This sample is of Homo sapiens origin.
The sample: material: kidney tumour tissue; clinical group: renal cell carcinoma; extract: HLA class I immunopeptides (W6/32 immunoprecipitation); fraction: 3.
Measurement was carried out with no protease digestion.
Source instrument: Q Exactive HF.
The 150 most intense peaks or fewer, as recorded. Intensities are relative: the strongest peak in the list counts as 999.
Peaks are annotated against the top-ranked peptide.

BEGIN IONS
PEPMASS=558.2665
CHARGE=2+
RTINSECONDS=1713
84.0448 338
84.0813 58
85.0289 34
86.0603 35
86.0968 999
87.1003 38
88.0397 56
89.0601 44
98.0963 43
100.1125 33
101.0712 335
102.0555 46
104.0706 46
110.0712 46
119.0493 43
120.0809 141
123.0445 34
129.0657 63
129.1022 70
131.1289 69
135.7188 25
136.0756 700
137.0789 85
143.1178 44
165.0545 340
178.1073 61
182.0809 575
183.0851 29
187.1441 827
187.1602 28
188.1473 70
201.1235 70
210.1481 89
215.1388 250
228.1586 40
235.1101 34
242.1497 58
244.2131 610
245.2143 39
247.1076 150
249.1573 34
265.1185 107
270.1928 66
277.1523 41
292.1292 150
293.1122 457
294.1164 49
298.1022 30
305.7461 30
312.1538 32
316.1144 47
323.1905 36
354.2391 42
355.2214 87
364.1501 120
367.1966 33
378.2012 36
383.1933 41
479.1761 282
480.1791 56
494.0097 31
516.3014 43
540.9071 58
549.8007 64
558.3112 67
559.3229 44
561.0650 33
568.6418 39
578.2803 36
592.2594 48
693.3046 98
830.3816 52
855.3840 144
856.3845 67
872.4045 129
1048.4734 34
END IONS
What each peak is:
182.0809: y1 +Y
215.1388: b2 +TI
378.2012: b3 +Y
578.2803: b5 +EA
693.3046: b6 +D
292.1292: y2-H2O
293.1122: y2-NH3
592.2594: y5-NH3
187.1441: a2
242.1497: int LQ
249.1573: int IY-CO
277.1523: int IY
298.1022: int EAD-H2O
316.1144: int EAD
364.1501: int YEA
479.1761: int YEAD
84.0448: imm E-H2O
86.0968: imm L/I
88.0397: imm D
101.0712: imm Q
102.0555: imm E
136.0756: imm Y
87.1003: imm L/I M+1
137.0789: imm Y M+1
183.0851: y1 M+1
188.1473: a2 M+1
294.1164: y2-NH3 M+1
480.1791: int YEAD M+1
ID: TIYEADLQY [0.99]
Modified residues: none; Calculated mass: 1114.5183 Da; Intensity explained: 62%; Cleavages seen: 5 of 8; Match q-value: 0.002; Protein match: Integrin alpha-1 (ITGA1, P56199); Taxon: Homo sapiens; Measured neutral mass: 1114.518 Da; Order not shown by the fragments: T1-I2, E4-A5, L7-Q8